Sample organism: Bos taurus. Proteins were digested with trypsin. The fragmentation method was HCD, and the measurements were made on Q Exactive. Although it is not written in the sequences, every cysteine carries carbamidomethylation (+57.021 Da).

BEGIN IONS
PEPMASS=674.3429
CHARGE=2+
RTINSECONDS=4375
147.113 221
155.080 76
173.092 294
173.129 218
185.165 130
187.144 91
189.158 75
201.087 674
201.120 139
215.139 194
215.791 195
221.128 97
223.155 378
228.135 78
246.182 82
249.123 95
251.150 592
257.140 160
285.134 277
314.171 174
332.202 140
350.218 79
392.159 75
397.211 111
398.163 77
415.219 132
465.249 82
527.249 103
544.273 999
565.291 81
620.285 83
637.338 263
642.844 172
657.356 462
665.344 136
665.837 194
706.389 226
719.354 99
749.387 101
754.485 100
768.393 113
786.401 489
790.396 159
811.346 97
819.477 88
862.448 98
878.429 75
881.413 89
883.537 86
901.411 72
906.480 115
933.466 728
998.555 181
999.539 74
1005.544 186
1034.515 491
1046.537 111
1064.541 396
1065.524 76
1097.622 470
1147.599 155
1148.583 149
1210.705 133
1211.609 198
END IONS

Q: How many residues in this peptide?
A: 12 residues in total.

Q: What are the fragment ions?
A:
- 147.113: y1
- 544.273: y5
- 657.356: y6
- 786.401: y7
- 933.466: y8
- 1034.515: y9
- 1147.599: y10
- 201.087: b2
- 314.171: b3
- 415.219: b4
- 201.120: y2-NH3
- 527.249: y5-NH3
- 768.393: y7-H2O
- 397.211: b4-H2O
- 173.092: a2
- 665.344: prec-H2O^2
- 187.144: internal LT-CO
- 215.139: internal LT
- 221.128: internal TF-CO
- 249.123: internal TF

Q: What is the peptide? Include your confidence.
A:
1. AELTFELPDNAK, probability 99%